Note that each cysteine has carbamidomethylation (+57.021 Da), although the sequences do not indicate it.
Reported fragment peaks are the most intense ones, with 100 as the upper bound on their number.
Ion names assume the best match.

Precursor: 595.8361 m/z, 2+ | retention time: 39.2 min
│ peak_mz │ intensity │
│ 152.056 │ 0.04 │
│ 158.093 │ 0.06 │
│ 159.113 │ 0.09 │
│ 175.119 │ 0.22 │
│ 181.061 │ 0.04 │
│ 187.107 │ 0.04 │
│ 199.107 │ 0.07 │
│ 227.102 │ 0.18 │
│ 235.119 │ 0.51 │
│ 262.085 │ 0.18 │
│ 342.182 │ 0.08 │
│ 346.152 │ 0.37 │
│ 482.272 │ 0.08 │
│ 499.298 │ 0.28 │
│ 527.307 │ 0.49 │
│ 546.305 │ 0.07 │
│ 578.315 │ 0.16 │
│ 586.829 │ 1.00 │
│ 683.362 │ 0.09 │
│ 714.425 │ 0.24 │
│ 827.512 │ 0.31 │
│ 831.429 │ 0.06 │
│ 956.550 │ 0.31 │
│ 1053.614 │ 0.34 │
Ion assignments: 158.093: y1-NH3 | 175.119: y1 | 199.107: internal PE-CO | 227.102: internal PE | 235.119: b2 | 346.152: b3-H2O | 482.272: y4-NH3 | 499.298: y4 | 527.307: y9++ | 586.829: precursor-H2O++ | 714.425: y6 | 827.512: y7 | 956.550: y8 | 1053.614: y9
Possible identities:
- HPELSKPQVR (very strong, 99%)
Modified residues: none | Theoretical neutral mass: 1189.6568 Da | Matched intensity: 84% | Backbone bonds with an ion: 6 of 9 | Species: Ruegeria pomeroyi | Measured neutral mass: 1189.658 Da

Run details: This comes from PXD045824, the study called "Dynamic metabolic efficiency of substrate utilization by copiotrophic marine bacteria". Species in the dataset: Alteromonas macleodii and Ruegeria pomeroyi DSS-3. Sample details: strain: DSS-3; material: cells; medium: acetate. Digestion was done with trypsin. Analysis was carried out on Orbitrap Fusion.